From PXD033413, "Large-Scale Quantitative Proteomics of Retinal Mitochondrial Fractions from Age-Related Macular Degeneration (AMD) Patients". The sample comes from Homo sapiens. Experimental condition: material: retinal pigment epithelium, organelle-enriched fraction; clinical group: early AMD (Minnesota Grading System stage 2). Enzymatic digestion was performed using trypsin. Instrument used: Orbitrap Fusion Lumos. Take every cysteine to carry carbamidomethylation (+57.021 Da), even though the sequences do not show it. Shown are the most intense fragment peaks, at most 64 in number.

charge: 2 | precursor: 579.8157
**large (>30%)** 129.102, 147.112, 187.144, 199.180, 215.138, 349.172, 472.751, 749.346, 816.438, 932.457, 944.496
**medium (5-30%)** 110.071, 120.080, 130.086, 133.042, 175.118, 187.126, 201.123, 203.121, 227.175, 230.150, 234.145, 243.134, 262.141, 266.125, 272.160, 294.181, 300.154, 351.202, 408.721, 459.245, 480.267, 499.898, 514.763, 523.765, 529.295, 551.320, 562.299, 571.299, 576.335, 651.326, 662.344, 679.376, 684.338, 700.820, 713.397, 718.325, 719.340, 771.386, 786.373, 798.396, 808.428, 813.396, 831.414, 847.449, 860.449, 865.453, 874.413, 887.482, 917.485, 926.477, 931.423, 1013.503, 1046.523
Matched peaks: Imm-H 110.071, Imm-F 120.080, y_1-H2O 129.102, y_1-NH3 130.086, y_1 147.112, a_2 187.144, internal-SI 201.123, b_2 215.138, internal-HQ 266.125, b_3 272.160, y_2 294.181, y_3 351.202, y_7^2 408.721, y_9^2 472.751, y_10^2 529.295, y_5 551.320, prec-NH3^2 571.299, y_6-NH3 662.344, y_6 679.376, b_8 808.428, y_7 816.438, b_9-H2O 847.449, b_9 865.453, y_8 887.482, y_9-H2O 926.477, y_9 944.496
Putative peptide: TLGAHQSIGFK (0.99)
Modified residues: none
Formula: C52H83N15O15
Calculated monoisotopic mass: 1157.6193 Da
Error: -2.1 ppm
Bonds covered: 9 of 10
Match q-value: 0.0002
From protein: Very long-chain specific acyl-CoA dehydrogenase, mitochondrial (ACADVL, P49748)
Residues: 177-187
Organism: Homo sapiens
Observed mass: 1157.617 Da
Peptide ends: one end was not made by the enzyme